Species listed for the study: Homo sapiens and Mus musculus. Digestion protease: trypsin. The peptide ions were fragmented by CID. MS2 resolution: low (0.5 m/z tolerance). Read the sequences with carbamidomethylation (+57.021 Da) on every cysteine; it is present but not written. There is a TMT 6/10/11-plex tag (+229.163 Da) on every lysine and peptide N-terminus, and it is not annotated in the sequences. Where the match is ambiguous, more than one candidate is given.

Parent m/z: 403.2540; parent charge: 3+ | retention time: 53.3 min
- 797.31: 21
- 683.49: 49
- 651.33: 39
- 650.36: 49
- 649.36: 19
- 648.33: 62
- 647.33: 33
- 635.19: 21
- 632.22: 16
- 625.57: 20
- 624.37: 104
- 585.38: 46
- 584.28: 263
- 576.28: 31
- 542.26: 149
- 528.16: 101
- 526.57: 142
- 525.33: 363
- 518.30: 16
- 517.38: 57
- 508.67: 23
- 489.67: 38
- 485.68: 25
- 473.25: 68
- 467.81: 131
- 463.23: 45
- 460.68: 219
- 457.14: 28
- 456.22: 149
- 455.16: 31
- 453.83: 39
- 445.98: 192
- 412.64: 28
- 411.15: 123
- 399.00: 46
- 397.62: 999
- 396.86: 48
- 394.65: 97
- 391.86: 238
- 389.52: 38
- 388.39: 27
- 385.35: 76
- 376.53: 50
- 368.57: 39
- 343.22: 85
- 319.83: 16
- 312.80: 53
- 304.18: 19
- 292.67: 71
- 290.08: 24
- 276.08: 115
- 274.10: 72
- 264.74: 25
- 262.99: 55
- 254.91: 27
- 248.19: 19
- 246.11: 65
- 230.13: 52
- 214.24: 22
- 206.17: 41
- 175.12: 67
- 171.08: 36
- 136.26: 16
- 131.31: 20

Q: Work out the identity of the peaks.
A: 175.12 y1 +R, 274.10 y2 +V, 411.15 y3 +H, 525.33 y4 +N, 624.37 y5 +V, 312.80 y5^2+, 343.22 b1 +L, 456.22 b2 +L, 584.28 b3 +Q, 683.49 b4 +V, 797.31 b5 +N, 467.81 b6^2+ +H, 517.38 b7^2+ +V, 397.62 precursor-18^3+, 457.14 b2 M+1, 585.38 b3 M+1, 625.57 y5 M+1

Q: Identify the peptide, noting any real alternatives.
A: LLQVNHVR - very high, 99%